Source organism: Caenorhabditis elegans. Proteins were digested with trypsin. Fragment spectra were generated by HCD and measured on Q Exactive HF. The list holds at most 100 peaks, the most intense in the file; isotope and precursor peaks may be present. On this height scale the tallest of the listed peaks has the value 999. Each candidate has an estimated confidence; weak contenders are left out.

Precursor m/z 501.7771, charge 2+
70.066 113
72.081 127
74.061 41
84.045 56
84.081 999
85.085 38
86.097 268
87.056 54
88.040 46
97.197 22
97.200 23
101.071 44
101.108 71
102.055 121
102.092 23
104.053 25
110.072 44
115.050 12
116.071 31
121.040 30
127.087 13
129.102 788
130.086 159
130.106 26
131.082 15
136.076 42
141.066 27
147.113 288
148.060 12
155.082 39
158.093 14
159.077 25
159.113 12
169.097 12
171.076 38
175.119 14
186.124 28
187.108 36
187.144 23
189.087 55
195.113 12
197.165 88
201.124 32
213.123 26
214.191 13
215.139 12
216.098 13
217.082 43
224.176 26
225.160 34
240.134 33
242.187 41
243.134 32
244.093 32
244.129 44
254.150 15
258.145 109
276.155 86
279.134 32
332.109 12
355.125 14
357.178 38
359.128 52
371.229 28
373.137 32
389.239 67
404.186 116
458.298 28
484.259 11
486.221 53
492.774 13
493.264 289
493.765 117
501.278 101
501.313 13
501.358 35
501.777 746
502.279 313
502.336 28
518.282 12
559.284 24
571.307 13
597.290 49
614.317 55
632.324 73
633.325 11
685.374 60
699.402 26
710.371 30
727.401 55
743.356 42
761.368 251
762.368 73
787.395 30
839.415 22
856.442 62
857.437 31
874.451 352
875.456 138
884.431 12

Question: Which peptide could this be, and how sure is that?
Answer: KLENELEK
Conf.: high
Could also be: none in contention

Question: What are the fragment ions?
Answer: 147.113 y(1), 276.155 y(2), 389.239 y(3), 518.282 y(4), 632.324 y(5), 761.368 y(6), 874.451 y(7), 242.187 b(2), 371.229 b(3), 614.317 b(5), 727.401 b(6), 856.442 b(7), 129.102 y(1)-H2O, 130.086 y(1)-NH3, 258.145 y(2)-H2O, 743.356 y(6)-H2O, 224.176 b(2)-H2O, 225.160 b(2)-NH3, 597.290 b(5)-NH3, 710.371 b(6)-NH3, 839.415 b(7)-NH3, 101.108 a(1), 214.191 a(2), 699.402 a(6), 492.774 p-H2O(2+), 493.264 p-NH3(2+), 501.777 p(2+), 355.125 int(ENE-H2O), 357.178 int(LEN), 373.137 int(ENE), 486.221 int(LENE), 84.045 immonium E-H2O, 84.081 immonium K-NH3, 86.097 immonium L/I, 87.056 immonium N, 102.055 immonium E, 85.085 immonium K-NH3 iso1, 130.106 y(1)-H2O iso1, 493.765 p-NH3(2+) iso1, 502.279 p(2+) iso1, 633.325 y(5) iso1, 762.368 y(6) iso1, 875.456 y(7) iso1